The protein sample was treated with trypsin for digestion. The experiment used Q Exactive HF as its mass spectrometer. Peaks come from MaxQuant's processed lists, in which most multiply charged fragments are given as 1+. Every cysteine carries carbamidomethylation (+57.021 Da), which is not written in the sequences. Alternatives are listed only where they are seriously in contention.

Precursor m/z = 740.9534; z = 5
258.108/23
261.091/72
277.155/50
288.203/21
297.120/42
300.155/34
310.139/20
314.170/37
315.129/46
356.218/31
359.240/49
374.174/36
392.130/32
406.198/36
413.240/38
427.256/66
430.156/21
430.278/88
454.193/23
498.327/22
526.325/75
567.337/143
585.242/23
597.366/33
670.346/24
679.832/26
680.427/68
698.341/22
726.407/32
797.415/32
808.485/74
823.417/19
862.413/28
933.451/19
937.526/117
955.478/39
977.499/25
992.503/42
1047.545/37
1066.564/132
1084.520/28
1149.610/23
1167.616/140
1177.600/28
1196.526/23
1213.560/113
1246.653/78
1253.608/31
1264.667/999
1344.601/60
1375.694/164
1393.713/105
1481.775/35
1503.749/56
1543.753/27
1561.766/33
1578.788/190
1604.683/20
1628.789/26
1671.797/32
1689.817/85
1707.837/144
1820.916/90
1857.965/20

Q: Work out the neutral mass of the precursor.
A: The expression (m/z − 1.00728) × 5 evaluates to 3699.731 Da.

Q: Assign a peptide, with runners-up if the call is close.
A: LLEAVAENDEEMMELYLEGQEPTEEQLHAAIR
Posterior probability: 0.99

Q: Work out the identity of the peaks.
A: 258.108 = internal-QE, 261.091 = internal-EM, 277.155 = internal-LY, 288.203 = y2, 297.120 = internal-AEN-H2O, 300.155 = internal-EAV, 314.170 = internal-LEA, 315.129 = internal-AEN, 356.218 = b3, 359.240 = y3, 374.174 = internal-MEL, 392.130 = internal-EMM, 406.198 = internal-ELY, 413.240 = internal-LEAV, 427.256 = b4, 430.156 = internal-AEND, 430.278 = y4, 498.327 = a5, 526.325 = b5, 567.337 = y5, 597.366 = b6, 680.427 = y6, 698.341 = internal-PTEEQL, 726.407 = b7, 808.485 = y7, 823.417 = b8-NH3, 937.526 = y8, 955.478 = b9, 992.503 = y17++, 1066.564 = y9, 1084.520 = b10, 1149.610 = y10-H2O, 1167.616 = y10, 1196.526 = b11-NH3, 1213.560 = b11, 1246.653 = y11-H2O, 1264.667 = y11, 1344.601 = b12, 1375.694 = y12-H2O, 1393.713 = y12, 1503.749 = y13-H2O, 1561.766 = y14-NH3, 1578.788 = y14, 1604.683 = b14, 1689.817 = y15-H2O, 1707.837 = y15, 1820.916 = y16

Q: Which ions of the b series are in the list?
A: b3, b4, b5, b6, b7, b9, b10, b11, b12 and b14.

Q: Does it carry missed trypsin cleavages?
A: It has none.

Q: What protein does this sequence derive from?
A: Elongation factor G (fusA1, A0ABY3Z3I9), residues 221 to 252.